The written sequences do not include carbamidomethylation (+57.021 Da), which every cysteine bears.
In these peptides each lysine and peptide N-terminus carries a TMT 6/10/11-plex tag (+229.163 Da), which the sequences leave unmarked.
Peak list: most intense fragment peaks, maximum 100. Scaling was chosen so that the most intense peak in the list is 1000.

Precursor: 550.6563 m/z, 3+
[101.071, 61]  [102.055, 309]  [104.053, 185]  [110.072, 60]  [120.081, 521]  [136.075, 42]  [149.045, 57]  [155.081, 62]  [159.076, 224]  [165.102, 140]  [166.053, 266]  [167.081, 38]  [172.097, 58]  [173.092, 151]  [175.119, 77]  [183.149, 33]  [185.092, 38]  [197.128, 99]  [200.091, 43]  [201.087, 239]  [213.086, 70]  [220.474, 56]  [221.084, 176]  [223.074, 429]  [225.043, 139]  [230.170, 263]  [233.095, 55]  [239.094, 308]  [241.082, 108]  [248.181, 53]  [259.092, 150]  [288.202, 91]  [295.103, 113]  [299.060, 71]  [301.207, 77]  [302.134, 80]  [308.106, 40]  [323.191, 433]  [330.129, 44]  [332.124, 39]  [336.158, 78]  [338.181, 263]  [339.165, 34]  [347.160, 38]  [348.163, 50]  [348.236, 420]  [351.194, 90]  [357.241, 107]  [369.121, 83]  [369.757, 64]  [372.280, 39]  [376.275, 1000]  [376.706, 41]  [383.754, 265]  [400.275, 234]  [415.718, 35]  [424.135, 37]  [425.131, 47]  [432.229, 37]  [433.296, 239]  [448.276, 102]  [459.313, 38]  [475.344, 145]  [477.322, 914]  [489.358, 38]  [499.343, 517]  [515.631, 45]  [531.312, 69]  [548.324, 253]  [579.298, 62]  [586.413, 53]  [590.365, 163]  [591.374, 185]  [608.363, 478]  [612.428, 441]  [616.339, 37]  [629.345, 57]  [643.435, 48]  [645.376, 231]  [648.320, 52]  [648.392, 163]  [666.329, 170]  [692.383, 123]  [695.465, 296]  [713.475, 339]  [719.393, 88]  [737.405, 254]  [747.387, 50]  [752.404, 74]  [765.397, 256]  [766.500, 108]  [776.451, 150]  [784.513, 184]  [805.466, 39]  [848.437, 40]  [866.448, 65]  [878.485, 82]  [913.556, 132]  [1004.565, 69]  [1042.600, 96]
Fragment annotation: [(102.055, "imm E"), (104.053, "imm M"), (230.170, "cleaved tag"), (301.207, "b1"), (302.134, "int(TAE)"), (330.129, "int(AEE)"), (372.280, "a2"), (376.275, "y1"), (400.275, "b2"), (459.313, "y2-18"), (477.322, "y2"), (499.343, "b3"), (608.363, "y3"), (612.428, "b4"), (695.465, "b5-18"), (713.475, "b5"), (719.393, "y4-18"), (737.405, "y4"), (766.500, "b6-18"), (784.513, "b6"), (848.437, "y5-18"), (866.448, "y5"), (913.556, "b7"), (1042.600, "b8")]
What it could be:
- AVVLTAEEMTK (almost certain)
Chemical formula: C67[13C]8H130N14[15N]2O22S | Calculated mass: 1648.9475 Da | Mass error: -0.3 ppm | Matched intensity: 40% | Bonds covered: 10 of 10 | Species: Oceanidesulfovibrio marinus | Observed mass: 1648.947 Da | Order not fixed by the main ion series: none

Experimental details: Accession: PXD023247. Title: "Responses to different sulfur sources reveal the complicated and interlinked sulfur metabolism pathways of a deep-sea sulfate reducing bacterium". Organism(s): Oceanidesulfovibrio marinus. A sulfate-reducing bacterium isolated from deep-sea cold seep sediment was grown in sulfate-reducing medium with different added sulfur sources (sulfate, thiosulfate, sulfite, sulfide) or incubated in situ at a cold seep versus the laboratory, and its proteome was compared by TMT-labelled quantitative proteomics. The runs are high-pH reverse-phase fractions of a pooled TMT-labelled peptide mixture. Recorded for this sample: run type: fraction series; strain: CS1; material: cells. Proteolysis was carried out with trypsin. Recorded with HCD fragmentation (instrument: Q Exactive Plus).